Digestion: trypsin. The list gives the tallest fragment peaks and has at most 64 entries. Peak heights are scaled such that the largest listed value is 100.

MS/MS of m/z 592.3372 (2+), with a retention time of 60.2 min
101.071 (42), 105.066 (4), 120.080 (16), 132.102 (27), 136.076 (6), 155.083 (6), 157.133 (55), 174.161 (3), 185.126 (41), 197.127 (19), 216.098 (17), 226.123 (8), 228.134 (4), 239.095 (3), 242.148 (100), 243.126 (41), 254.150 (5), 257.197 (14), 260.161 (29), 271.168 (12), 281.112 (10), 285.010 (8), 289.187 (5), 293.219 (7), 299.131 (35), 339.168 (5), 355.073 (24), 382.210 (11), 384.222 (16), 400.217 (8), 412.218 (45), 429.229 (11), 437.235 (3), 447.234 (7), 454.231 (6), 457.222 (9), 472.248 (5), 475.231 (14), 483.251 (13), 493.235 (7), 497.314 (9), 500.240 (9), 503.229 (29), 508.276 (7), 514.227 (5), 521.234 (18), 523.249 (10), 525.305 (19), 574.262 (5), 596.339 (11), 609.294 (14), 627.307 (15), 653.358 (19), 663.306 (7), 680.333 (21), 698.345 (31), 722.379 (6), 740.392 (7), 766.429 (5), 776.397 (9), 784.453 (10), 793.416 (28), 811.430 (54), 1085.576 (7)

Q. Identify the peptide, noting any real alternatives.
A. ALSQPSNLLQL
Certainty: almost certain

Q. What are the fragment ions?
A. y2-H2O = 242.15, a2 = 157.13, b8 = 811.43, PSNL internal = 412.22, imm(Q) = 101.07, b2 = 185.13, b7 = 698.35, y2 = 260.16, b8-H2O = 793.42, y1 = 132.10, b7-H2O = 680.33, PSNLL internal = 525.31, PSNLLQ internal = 653.36, b4-H2O = 382.21, y7 = 784.45, b4 = 400.22, b3-H2O = 254.15

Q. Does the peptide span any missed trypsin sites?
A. The peptide contains none.

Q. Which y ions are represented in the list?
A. y1, y2 and y7.

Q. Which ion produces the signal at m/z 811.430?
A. At m/z 811.430 the ion is b8, which denotes the first 8 residues (ALSQPSNL), charge 1+.